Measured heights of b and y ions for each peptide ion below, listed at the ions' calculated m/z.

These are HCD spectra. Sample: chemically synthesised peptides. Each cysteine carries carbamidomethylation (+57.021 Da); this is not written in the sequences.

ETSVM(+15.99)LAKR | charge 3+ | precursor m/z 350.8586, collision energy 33
152.111 1 y(2)^2+
175.119 53 y(1)
187.629 3 y(3)^2+
231.098 1 b(2)
244.171 6 y(4)^2+
303.214 23 y(2)
317.689 50 y(5)^2+
367.223 32 y(6)^2+
374.251 72 y(3)
410.739 24 y(7)^2+
461.263 1 y(8)^2+
487.335 100 y(4)
634.370 63 y(5)
733.439 3 y(6)
820.471 1 y(7)

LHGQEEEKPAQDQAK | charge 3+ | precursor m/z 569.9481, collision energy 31
147.113 14 y(1)
218.150 7 y(2)
251.150 64 b(2)
346.208 8 y(3)
379.196 40 y(7)^2+
507.764 10 y(9)^2+
565.273 10 b(5)
660.331 10 y(6)
681.818 9 b(12)^2+
694.315 17 b(6)
729.347 100 y(13)^2+
757.384 86 y(7)
797.876 13 y(14)^2+
823.358 29 b(7)

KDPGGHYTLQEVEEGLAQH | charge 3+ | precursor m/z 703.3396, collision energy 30
156.077 100 y(1)
244.129 21 b(2)
284.135 6 y(2)
296.646 3 b(6)^2+
355.172 19 y(3)
378.177 5 b(7)^2+
428.701 14 b(8)^2+
455.225 2 b(5)
468.257 6 y(4)
485.243 9 b(9)^2+
549.272 18 b(10)^2+
592.284 10 b(6)
613.794 29 b(11)^2+
654.321 17 y(6)
663.328 11 b(12)^2+
727.849 6 b(13)^2+
783.363 24 y(7)
792.370 3 b(14)^2+
820.881 4 b(15)^2+
856.395 7 b(8)
877.423 2 b(16)^2+
882.432 14 y(8)
884.418 2 y(16)^2+
932.945 19 y(17)^2+
969.479 9 b(9)
990.458 3 y(18)^2+
1011.474 11 y(9)
1097.537 3 b(10)
1139.533 4 y(10)
1226.580 4 b(11)
1252.617 2 y(11)
1353.664 2 y(12)